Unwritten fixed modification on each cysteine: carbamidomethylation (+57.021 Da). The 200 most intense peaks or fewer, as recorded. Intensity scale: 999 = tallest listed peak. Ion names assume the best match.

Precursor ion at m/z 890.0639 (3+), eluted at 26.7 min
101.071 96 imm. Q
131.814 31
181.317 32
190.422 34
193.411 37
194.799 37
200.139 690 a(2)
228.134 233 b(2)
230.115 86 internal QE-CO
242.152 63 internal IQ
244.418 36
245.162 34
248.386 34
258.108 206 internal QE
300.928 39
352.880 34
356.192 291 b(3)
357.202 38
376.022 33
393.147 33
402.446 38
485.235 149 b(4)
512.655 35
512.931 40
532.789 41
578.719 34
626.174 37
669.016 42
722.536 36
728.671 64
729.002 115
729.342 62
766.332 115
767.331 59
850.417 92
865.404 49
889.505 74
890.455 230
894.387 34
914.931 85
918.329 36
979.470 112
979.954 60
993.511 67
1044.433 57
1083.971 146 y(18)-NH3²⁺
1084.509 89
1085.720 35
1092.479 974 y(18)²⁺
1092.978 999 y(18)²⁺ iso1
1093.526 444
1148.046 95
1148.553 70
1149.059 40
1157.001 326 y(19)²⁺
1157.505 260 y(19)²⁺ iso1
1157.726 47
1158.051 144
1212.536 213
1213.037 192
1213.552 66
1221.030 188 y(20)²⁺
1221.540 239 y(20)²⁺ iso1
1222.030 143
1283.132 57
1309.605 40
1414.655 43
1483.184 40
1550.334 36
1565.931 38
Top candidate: NIQEPEEETANQEYKVSSCEQR (0.60); alternatively anything else (0.40)

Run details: Species sampled: Homo sapiens. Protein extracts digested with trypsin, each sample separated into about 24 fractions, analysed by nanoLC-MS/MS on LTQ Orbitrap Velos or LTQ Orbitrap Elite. MS2 fragmentation method: HCD.